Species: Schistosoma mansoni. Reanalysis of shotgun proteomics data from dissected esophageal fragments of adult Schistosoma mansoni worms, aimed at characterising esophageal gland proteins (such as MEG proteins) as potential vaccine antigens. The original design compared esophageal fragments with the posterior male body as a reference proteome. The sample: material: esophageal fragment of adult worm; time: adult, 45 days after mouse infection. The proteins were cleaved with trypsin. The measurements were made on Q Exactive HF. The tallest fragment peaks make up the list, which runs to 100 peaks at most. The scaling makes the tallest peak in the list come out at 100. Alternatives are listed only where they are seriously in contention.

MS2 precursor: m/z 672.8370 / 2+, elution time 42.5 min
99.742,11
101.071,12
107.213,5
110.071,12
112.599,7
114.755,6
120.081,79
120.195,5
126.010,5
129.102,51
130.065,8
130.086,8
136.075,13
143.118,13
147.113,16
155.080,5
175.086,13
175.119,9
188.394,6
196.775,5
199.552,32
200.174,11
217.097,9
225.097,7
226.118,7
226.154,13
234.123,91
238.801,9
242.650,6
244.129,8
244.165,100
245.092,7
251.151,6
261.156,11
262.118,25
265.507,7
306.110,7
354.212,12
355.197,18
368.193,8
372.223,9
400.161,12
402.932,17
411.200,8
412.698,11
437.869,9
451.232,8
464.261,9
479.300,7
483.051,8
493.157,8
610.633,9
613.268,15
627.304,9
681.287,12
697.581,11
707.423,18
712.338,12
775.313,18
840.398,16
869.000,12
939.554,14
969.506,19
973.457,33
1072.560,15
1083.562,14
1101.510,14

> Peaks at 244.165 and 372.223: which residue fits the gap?
Here the gap is 128.058, a match for glutamine (Q) with its residue mass of 128.059.

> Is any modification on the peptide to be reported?
Negative.

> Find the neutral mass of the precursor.
Multiplying (m/z − 1.00728) by 2 gives a neutral mass of 1343.659 Da.

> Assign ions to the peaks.
y2 (244.165), a2 (234.123), imm F (120.081), y1-H2O (129.102), b8 (973.457), b2 (262.118), y8 (969.506), b6 (775.313), y3-NH3 (355.197), y6 (707.423), y1 (147.113), y9 (1083.562), b9 (1101.510), y2-H2O (226.154), imm H (110.071), y6^2 (354.212), internal FDH (400.161), imm Q (101.071), y3 (372.223), internal HVVQ (464.261), y1-NH3 (130.086), internal DHVV (451.232), internal QP (226.118), b2-NH3 (245.092)

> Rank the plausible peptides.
{"NFNFDHVVQPK": "near certain, 99%"}

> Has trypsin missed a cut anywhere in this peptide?
No, none.

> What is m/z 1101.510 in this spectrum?
The peak at m/z 1101.510 belongs to b9, i.e. the first 9 residues (NFNFDHVVQ), charge 1+.